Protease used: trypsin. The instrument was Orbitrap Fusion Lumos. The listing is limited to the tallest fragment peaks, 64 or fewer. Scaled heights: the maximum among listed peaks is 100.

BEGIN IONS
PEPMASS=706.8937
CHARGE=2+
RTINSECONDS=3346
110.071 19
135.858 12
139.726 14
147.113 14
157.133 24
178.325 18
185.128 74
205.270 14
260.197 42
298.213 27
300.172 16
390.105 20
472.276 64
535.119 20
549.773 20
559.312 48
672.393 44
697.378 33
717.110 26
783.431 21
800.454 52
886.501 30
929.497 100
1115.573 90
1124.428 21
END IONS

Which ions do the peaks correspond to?
147.113 y1 | 260.197 y2 | 472.276 y4 | 559.312 y5 | 672.393 y6 | 800.454 y7 | 929.497 y8 | 1115.573 y9 | 185.128 b2 | 298.213 b3 | 783.431 y7-NH3 | 549.773 y9-NH3²⁺ | 157.133 a2 | 300.172 int. IW

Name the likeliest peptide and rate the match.
LAIWEQLSPDIK (confidence 99%)

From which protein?
Dehydrogenase/reductase SDR family member 9 (DHRS9, Q9BPW9), residues 224 to 235.